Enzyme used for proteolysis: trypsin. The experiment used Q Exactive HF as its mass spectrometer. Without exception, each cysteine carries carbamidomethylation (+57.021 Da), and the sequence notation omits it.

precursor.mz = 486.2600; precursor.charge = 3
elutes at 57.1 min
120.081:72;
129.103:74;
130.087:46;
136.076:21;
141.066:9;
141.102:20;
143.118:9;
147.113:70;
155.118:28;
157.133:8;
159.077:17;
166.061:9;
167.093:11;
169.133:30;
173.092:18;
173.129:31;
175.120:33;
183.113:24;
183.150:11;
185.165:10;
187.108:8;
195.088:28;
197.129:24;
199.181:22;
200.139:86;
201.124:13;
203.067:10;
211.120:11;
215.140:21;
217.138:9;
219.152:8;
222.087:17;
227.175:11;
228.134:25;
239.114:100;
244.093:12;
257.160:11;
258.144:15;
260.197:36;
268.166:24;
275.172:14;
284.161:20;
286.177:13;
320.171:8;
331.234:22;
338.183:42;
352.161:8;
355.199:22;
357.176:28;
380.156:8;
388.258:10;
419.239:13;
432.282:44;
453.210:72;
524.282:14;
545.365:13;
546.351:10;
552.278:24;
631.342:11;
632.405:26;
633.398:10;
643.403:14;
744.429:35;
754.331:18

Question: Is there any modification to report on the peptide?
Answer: The answer is no.

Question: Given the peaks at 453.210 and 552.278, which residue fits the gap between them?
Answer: The spacing comes out at 99.068. That corresponds to valine (V), residue mass 99.068.

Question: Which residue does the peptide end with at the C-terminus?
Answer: Lysine (K).

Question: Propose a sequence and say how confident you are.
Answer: THVDVSDASLTALK
Match probability: 0.99
Next best: none

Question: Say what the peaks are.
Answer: y1 at 147.11; y2 at 260.20; y3 at 331.23; y4 at 432.28; y5 at 545.37; y6 at 632.41; b2 at 239.11; b3 at 338.18; b4 at 453.21; b5 at 552.28; b7 at 754.33; y1-H2O at 129.10; y1-NH3 at 130.09; b3-H2O at 320.17; a2 at 211.12; a5 at 524.28; int LTA-H2O at 268.17; int LTA at 286.18; int HVD at 352.16

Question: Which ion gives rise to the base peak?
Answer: Identity of m/z 239.114: b2 - the first 2 residues (TH), charge 1+.

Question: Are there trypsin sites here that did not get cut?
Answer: None.